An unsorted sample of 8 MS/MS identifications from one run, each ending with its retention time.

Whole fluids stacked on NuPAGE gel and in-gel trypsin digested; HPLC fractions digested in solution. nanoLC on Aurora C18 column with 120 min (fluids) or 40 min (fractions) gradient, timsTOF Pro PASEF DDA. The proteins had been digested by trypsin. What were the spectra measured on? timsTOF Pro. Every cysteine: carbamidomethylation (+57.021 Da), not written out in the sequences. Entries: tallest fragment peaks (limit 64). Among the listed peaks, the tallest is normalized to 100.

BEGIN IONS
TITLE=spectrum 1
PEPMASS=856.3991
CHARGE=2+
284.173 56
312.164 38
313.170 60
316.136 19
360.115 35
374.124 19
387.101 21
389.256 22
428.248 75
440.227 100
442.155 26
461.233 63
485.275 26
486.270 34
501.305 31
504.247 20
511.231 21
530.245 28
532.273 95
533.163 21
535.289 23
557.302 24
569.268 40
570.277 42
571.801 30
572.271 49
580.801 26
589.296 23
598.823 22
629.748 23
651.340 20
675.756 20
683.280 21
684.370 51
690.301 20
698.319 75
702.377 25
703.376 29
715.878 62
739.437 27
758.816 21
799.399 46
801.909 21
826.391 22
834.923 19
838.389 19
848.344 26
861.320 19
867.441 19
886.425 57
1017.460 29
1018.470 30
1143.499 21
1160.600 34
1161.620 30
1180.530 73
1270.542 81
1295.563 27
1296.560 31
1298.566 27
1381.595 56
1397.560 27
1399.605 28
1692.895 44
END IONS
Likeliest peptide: FGIVDYMSDQAGPPSK
Posterior probability: 0.99
Identified fragments:
b5	532.273
y4	428.248
y11	1180.530
y9	886.425
b13	1381.595
y7	684.370
y8	799.399
y12 isotope	1296.560
y10 isotope	1018.470
y10	1017.460
y12	1295.563
y5	485.275
b7	826.391
Recorded at 67.6 min

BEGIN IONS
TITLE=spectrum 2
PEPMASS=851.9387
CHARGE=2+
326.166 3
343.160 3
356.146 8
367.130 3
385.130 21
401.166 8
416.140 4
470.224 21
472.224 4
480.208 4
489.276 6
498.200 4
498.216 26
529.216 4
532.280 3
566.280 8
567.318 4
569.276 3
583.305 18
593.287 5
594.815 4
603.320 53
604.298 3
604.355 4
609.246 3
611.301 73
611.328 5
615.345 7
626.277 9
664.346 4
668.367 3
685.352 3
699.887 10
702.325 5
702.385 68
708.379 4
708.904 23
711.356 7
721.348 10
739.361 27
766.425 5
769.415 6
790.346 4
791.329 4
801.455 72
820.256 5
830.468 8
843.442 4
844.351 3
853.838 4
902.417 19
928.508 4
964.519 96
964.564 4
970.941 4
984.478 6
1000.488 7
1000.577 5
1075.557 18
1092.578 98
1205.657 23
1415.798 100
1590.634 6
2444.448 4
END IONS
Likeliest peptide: GDDPLLQYVVNNSLR
Posterior probability: 0.99
Identified fragments:
y12	1415.798
y9	1092.578
y8	964.519
b6	611.301
y7	801.455
y6	702.385
y5	603.320
b7	739.361
b5	498.216
y10	1205.657
a5	470.224
b4	385.130
b8	902.417
a6	583.305
y9-NH3	1075.557
b7-H2O	721.348
y12-NH3++	699.887
int(PLLQY)	615.345
y4	489.276
b6-H2O	593.287
b5-H2O	480.208
y10-NH3++	594.815
y6-NH3	685.352
Recorded at 82.9 min

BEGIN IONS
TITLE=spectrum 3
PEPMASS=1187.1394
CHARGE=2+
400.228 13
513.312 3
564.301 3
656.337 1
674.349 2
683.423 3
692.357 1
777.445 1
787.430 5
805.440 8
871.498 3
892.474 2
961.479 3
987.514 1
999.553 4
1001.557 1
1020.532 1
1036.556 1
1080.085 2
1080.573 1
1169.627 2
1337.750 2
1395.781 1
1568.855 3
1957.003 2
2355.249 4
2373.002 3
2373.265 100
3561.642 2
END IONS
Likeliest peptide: LTSVYQISSGPQLGASTGLLPQR
Posterior probability: 0.99
Identified fragments:
p	2373.265
y3	400.228
b7	805.440
b7-H2O	787.430
y10	999.553
y8	871.498
y4	513.312
b5	564.301
y6	683.423
b8	892.474
y13	1337.750
b6-H2O	674.349
b6	692.357
a7	777.445
y20++	1036.556
Recorded at 75.5 min

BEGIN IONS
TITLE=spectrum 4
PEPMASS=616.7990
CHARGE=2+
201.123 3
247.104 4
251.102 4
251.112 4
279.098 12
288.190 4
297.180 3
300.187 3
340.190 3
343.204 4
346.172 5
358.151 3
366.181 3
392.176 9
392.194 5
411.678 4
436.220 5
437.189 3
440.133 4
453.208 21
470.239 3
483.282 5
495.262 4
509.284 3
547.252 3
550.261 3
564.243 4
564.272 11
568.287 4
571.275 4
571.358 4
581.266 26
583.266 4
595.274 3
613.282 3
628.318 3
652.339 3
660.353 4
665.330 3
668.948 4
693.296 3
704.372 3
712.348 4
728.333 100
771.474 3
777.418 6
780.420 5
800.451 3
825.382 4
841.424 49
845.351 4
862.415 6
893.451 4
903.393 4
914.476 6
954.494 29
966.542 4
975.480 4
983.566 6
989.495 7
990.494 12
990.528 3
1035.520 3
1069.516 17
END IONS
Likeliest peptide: YDLLFQYDR
Posterior probability: 0.99
Identified fragments:
y5	728.333
y6	841.424
y7	954.494
y4	581.266
y3	453.208
y8	1069.516
b2	279.098
b3	392.176
y4-NH3	564.243
a2	251.102
b5	652.339
Recorded at 67.1 min

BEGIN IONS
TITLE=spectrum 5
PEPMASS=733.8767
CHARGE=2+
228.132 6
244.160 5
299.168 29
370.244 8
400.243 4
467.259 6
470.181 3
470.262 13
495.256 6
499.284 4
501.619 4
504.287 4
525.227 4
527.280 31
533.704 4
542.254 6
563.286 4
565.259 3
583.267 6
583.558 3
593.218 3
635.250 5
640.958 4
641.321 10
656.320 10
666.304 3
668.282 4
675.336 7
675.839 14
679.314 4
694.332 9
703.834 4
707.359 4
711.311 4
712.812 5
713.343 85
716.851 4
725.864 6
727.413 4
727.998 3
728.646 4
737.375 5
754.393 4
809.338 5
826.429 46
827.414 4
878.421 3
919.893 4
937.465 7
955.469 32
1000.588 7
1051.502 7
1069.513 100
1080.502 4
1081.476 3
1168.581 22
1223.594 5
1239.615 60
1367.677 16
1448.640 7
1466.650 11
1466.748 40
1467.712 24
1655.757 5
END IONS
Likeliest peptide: VQAVNEIGEGPEPK
Posterior probability: 0.99
Identified fragments:
y10	1069.513
y7	713.343
y12	1239.615
y8	826.429
p	1466.748
y9	955.469
y5	527.280
b3	299.168
y11	1168.581
y13	1367.677
y4	470.262
y6	656.320
b6	641.321
y13-H2O++	675.336
y10-H2O	1051.502
y9-H2O	937.465
b5-NH3	495.256
b2	228.132
b12	1223.594
b7-NH3	737.375
Recorded at 32.8 min

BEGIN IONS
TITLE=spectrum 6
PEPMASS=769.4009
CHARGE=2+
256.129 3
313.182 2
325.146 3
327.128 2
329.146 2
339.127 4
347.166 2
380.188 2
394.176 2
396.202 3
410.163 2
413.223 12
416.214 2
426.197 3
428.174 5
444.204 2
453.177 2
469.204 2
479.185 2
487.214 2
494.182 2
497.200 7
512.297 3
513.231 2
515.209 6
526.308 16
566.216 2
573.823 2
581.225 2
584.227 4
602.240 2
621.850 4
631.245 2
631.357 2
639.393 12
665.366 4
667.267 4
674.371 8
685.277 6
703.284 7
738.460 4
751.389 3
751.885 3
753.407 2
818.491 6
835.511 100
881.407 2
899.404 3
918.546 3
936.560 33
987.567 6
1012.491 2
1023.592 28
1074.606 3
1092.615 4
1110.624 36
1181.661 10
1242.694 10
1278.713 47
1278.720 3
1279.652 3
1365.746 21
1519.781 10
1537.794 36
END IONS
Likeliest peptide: GDSPASSTPVIITHR
Posterior probability: 0.99
Identified fragments:
y7	835.511
y12	1278.713
y10	1110.624
p	1537.794
y8	936.560
y9	1023.592
y13	1365.746
y4	526.308
y5	639.393
y3	413.223
y11	1181.661
y13-H2O++	674.371
b8	703.284
b6-H2O	497.200
b8-H2O	685.277
y7-NH3	818.491
b6	515.209
b5	428.174
y10-H2O	1092.615
b7-H2O	584.227
y6	738.460
b4-H2O	339.127
y9++	512.297
int(SPA)	256.129
b10	899.404
y3-NH3	396.202
y8-H2O	918.546
b7	602.240
a6	487.214
int(PASST)	444.204
b11	1012.491
b5-H2O	410.163
Recorded at 30.6 min

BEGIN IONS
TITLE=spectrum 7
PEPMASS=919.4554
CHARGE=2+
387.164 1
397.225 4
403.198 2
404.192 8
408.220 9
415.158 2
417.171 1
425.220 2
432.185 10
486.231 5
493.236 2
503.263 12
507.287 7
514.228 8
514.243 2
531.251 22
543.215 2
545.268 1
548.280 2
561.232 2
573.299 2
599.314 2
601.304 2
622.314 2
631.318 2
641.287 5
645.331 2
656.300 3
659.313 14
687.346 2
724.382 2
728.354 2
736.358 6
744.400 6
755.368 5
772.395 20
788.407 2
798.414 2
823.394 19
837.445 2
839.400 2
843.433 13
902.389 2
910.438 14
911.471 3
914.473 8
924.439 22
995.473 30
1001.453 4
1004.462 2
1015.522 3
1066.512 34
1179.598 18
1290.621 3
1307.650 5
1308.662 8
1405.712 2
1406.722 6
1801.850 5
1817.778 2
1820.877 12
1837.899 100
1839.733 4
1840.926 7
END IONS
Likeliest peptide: GPNYVQLAATSNDVFGGK
Posterior probability: 0.99
Identified fragments:
p	1837.899
y11	1066.512
y10	995.473
b5	531.251
y9	924.439
b7	772.395
y8	823.394
y12	1179.598
b6	659.313
p-H2O++	910.438
b8	843.433
a5	503.263
b4	432.185
y4	408.220
b5-NH3	514.228
b9	914.473
a4	404.192
y5	507.287
a7	744.400
y7	736.358
y14	1406.722
y13	1307.650
b7-NH3	755.368
b10	1015.522
y13-NH3	1290.621
y6	622.314
a6	631.318
b4-NH3	415.158
y13-H2O++	645.331
Recorded at 68.0 min

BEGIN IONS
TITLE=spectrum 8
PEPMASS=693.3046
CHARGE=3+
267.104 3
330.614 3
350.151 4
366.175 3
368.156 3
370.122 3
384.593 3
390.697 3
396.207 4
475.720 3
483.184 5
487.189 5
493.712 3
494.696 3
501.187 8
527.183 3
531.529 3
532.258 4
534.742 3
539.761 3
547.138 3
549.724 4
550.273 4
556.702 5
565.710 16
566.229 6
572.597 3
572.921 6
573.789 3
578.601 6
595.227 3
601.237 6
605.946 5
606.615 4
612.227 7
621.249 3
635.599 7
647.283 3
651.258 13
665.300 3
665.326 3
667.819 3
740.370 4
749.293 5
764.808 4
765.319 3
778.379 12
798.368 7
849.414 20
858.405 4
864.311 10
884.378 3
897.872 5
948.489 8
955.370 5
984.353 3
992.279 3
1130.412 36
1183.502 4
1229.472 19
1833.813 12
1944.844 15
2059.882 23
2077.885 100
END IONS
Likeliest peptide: DETHEHDHEVALDHEHK
Posterior probability: 0.99
Identified fragments:
p	2077.885
b9	1130.412
y7	849.414
b10	1229.472
b9++	565.710
y16-H2O	1944.844
y6	778.379
y15	1833.813
b7	864.311
y8	948.489
b8++	501.187
b5	612.227
y13++	798.368
b6	749.293
b9-H2O++	556.702
b4	483.184
b15++	897.872
b13++	764.808
y4-H2O	532.258
y4	550.273
int(HEV)	366.175
y5	665.300
y5-H2O	647.283
int(ETH)	368.156
Recorded at 6.2 min